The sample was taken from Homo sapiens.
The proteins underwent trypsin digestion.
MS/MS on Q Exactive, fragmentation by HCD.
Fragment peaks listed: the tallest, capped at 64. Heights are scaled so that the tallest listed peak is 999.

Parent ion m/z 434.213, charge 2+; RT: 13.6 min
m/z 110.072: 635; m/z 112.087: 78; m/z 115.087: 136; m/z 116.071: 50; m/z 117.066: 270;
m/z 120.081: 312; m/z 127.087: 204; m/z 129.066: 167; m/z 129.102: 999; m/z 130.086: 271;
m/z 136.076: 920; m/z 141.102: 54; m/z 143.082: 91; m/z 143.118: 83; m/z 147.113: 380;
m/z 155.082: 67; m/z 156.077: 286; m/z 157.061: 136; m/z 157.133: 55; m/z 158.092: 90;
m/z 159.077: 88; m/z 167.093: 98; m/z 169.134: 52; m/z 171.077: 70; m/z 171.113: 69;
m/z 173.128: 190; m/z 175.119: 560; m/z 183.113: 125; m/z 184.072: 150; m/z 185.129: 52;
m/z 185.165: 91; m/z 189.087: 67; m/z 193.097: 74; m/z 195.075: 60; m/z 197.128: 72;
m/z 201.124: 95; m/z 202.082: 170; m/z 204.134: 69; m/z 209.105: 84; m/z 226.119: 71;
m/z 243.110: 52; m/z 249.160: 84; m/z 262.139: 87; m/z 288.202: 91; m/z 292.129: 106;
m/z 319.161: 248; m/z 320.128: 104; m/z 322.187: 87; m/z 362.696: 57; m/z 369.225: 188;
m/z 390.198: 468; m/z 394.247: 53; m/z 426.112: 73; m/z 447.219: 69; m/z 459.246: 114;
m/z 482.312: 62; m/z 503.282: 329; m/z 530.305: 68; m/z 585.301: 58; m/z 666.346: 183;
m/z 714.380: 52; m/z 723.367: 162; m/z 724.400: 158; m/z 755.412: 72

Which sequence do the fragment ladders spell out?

The precursor is at m/z 434.213, its charge is 2+, and its neutral mass is 866.411 Da.

Reading from the C-terminal end, the y series starts at water plus a proton (19.018):
y1 147.113: +128.095 = K
y2 262.139: +115.026 = D
y3 319.161: +57.022 = G
y4 390.198: +71.037 = A
y5 503.282: +113.084 = L/I
y6 666.346: +163.064 = Y
y7 723.367: +57.021 = G
Gap between the last y ion and the whole peptide (MH+): 144.05 = S with the terminal +57.02

The peptide that matches is [Carbamidomethyl]-SGYLAGDK, with a calculated mass of 866.413 Da. The masses do not tell L from I, so that choice is not read from the ladders.

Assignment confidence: very likely
Labelled peaks: 117.066 = a1, 129.102 = y1-H2O, 130.086 = y1-NH3, 136.076 = imm(Y), 147.113 = y1, 184.072 = b2-H2O, 202.082 = b2, 262.139 = y2, 319.161 = y3, 390.198 = y4, 503.282 = y5, 666.346 = y6, 723.367 = y7